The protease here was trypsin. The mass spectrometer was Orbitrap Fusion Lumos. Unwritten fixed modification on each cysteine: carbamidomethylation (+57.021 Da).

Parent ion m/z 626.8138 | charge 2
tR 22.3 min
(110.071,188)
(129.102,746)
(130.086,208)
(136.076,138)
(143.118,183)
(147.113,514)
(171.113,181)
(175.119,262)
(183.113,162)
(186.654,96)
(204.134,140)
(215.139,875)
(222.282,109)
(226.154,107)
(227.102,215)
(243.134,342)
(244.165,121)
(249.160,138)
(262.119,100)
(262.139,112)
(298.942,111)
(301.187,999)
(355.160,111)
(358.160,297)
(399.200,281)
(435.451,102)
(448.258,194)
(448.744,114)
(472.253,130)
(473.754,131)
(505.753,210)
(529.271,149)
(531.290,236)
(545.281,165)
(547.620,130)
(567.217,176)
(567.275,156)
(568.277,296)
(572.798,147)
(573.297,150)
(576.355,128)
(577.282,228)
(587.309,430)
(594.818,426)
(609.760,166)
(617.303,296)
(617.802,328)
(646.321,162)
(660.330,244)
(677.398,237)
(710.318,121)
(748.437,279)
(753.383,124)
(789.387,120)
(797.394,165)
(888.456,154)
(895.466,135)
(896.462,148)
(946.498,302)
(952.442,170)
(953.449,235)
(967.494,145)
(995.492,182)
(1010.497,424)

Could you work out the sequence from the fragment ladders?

In neutral form, the 2+ precursor at m/z 626.8138 has a mass of 1251.613 Da.

Series: y; read from: C-terminus; start: water plus a proton (19.018):
y1 147.113: +128.095 = K
y2 204.134: +57.021 = G
y3 301.187: +97.053 = P
y4 448.258: +147.071 = F
y5 576.355: +128.097 = K
y6 677.398: +101.043 = T
y7 748.437: +71.039 = A
y8 895.466: +147.029 = M(+15.99)
y9 1010.497: +115.031 = D
Delta mass, final y ion to intact peptide (MH+): 242.12 = a gap (could be E + L/I, or K + N, in either order)

We read the b series from the N-terminus, starting from a proton (1.007):
b2 243.134: +242.127 = a gap (could be E + L/I, or K + N, in either order)
b3 358.160: +115.026 = D
b? 952.442: +594.282 = unidentified residues
MH+ - H2O - last b ion: 282.17 = unidentified residues

That gives <242.127>DM(+15.99)ATKFPGK; these steps do not settle the rest.

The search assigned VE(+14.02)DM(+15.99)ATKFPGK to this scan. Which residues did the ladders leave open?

242.127: VE(+14.02), 242.127 by calculation
Total: 1251.617 Da calculated, 1251.613 Da from the precursor.

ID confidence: probable
What each peak is:
301.187 → y3
215.139 → a2
129.102 → y1-H2O
147.113 → y1
594.818 → precursor-CH4SO²⁺
1010.497 → y9
243.134 → b2
946.498 → y9-CH4SO
358.160 → b3
568.277 → y10-H2O²⁺
748.437 → y7
677.398 → y6
577.282 → y10²⁺
505.753 → y9²⁺
130.086 → y1-NH3
448.258 → y4
952.442 → b8
545.281 → y10-CH4SO²⁺
896.462 → y8 isotope
204.134 → y2
895.466 → y8
473.754 → y9-CH4SO²⁺
576.355 → y5